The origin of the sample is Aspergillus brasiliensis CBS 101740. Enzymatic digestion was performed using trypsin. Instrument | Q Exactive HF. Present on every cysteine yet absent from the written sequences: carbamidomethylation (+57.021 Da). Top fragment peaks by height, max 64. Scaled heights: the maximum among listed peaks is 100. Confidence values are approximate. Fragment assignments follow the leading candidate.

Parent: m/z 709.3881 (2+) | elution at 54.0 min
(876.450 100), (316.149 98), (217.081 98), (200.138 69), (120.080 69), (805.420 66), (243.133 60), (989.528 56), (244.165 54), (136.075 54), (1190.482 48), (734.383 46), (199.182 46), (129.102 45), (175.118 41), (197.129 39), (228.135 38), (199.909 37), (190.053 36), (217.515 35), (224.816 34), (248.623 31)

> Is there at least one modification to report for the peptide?
No modification to report.

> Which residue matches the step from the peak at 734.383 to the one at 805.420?
Difference 71.037, in line with alanine (A) (residue mass 71.037).

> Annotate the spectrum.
{"y2": 244.165, "y7": 734.383, "y8": 805.420, "y9": 876.450, "y10": 989.528, "b2": 217.081, "b3": 316.149, "y1-H2O": 129.102, "imm(F)": 120.080}

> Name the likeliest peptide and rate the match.
SEVILAAGAFQSPK, high

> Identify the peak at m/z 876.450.
The peak at m/z 876.450 belongs to y9, i.e. the last 9 residues (AAGAFQSPK), charge 1+.

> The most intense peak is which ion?
m/z 876.450 represents y9, namely the last 9 residues (AAGAFQSPK), charge 1+.